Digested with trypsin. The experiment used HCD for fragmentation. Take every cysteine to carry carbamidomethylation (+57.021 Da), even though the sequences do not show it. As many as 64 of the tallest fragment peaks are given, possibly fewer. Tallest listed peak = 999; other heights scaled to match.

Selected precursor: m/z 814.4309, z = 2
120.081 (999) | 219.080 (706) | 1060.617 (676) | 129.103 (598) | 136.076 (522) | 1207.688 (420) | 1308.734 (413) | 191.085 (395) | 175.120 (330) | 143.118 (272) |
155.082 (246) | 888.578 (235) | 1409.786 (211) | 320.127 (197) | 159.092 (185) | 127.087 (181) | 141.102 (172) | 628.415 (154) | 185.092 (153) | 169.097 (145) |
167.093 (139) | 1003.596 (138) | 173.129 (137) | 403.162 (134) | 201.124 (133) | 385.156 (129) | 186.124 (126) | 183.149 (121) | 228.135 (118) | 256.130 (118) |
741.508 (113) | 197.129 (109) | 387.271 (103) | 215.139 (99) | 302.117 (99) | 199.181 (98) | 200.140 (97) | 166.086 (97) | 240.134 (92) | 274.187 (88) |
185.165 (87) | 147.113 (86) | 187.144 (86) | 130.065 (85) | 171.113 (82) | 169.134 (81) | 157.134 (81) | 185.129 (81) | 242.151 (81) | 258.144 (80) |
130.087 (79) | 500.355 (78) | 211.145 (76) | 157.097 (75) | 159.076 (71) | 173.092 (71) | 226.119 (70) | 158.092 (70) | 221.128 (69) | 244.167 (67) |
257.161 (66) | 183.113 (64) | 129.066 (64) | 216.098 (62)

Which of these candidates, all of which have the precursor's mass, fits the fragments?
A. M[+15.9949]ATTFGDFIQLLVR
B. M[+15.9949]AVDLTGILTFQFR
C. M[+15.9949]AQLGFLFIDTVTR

Final answer: A, M[+15.9949]ATTFGDFIQLLVR.

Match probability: 99%
Labelled peaks:
* 120.081 = imm. F
* 219.080 = b2+
* 1060.617 = y9+
* 1207.688 = y10+
* 1308.734 = y11+
* 191.085 = a2+
* 175.120 = y1+
* 155.082 = b2-CH4SO+
* 888.578 = y7+
* 1409.786 = y12+
* 320.127 = b3+
* 628.415 = y5+
* 1003.596 = y8+
* 403.162 = b4-H2O+
* 256.130 = b3-CH4SO+
* 741.508 = y6+
* 387.271 = y3+
* 302.117 = b3-H2O+
* 274.187 = y2+
* 242.151 = IQ internal
* 500.355 = y4+
* 173.092 = AT internal
* 158.092 = y1-NH3+
* 257.161 = y2-NH3+